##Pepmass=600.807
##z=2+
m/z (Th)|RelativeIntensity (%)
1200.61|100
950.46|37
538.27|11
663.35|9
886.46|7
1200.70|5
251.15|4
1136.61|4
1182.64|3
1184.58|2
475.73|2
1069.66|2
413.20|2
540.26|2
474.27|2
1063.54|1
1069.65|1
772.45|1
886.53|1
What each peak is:
538.27: y_4+
950.46: y_7+
475.73: y_7++
1063.54: y_8+
251.15: b_2+
663.35: b_5+
474.27: y_4-CH4SO+
886.46: y_7-CH4SO+
1200.61: parent+
413.20: internal PK(+72.02)D
Rank 1: HLPK(+72.02)DPM(+15.99)FK (prob. 0.40); or another sequence or form (prob. 0.60)

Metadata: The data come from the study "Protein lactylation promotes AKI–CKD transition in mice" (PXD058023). Organism of origin: Mus musculus. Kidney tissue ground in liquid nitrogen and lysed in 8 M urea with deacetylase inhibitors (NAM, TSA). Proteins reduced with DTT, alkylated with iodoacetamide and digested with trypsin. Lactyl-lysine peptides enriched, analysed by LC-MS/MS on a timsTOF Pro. Sample details: material: kidney. The digest was prepared with trypsin. Instrument | timsTOF Pro. The peak lists were processed by MaxQuant, which moves fragments of known charge to their 1+ m/z.